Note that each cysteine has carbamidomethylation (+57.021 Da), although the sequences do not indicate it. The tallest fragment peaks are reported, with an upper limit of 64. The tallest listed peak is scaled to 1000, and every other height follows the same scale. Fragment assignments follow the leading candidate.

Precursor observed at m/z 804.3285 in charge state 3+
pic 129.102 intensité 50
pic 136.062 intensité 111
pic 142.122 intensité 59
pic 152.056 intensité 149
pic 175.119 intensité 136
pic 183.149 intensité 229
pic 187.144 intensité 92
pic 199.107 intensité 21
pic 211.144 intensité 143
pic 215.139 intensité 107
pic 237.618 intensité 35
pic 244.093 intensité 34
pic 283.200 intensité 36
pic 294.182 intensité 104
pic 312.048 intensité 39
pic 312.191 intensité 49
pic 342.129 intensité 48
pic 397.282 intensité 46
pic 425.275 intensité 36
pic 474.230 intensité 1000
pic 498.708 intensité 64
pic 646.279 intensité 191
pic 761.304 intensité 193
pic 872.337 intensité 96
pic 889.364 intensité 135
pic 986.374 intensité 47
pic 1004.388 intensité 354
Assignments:
175.12: y1
183.15: int PL-CO
187.14: a2
199.11: int TP
211.14: int PL
215.14: b2
237.62: y4++
244.09: int DQ
294.18: b3-H2O
312.19: b3
342.13: int PED
397.28: a4
425.28: b4
474.23: y4
646.28: y6
761.30: y7
872.34: y8-NH3
889.36: y8
986.37: y9-H2O
1004.39: y9
Best candidate: LTPLPEDNS(ph)M(ox)NVDQDGDPSDR
Est. probability: 0.90
Not ruled out: none in contention
Modified residues: phosphorylation on S9 and oxidation on M10
Chemical formula: C93H148N27O44PS
Monoisotopic mass: 2409.9632 Da
Error: +0.2 ppm
Matched intensity: 86%
Bonds covered: 9 of 20
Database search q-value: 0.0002
From protein: DNA-dependent protein kinase catalytic subunit (PRKDC, P78527)
Taxon: Homo sapiens
Order not fixed by the main ion series: L1-T2, P5-V12, G16-D17, P18-D20

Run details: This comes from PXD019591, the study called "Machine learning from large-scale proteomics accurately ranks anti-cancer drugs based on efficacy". The biological source of the sample is Homo sapiens. Digested with trypsin. Note that the instrument was Q Exactive Plus.